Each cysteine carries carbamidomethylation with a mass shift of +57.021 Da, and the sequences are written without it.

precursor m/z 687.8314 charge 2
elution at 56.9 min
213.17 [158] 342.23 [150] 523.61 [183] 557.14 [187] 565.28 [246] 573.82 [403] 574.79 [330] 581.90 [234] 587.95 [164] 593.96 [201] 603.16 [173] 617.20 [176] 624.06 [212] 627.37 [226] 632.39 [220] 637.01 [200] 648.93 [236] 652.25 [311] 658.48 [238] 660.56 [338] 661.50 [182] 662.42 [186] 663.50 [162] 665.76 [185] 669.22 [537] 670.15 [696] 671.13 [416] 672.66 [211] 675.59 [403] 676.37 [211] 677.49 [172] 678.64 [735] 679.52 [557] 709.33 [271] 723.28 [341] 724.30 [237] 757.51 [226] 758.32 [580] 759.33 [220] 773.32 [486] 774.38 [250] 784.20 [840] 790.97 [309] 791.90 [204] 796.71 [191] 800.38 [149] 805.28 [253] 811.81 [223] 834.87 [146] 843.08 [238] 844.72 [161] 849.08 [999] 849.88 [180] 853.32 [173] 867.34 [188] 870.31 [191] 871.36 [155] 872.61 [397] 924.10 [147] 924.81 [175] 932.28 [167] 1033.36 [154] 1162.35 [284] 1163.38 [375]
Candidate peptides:
1. LVEYFADEFNK, probability 0.90
PTMs: none; Formula: C65H91N13O20; Calculated mass: 1373.6503 Da; Precursor error: -1.5 ppm; Matched intensity: 15%; Bond coverage: 5 of 10; Precursor neutral mass: 1373.648 Da
Annotated peaks: p-H2O++ (678.64), y6 (723.28), y5 (652.25), y9 (1162.35), y9++ (581.90), y7 (870.31), y7-NH3 (853.32), b2 (213.17), y8 (1033.36), b3 (342.23)

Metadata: Digestion: trypsin. Peptide fragmentation: CID. The fragment scans are low resolution (about ±0.5 m/z).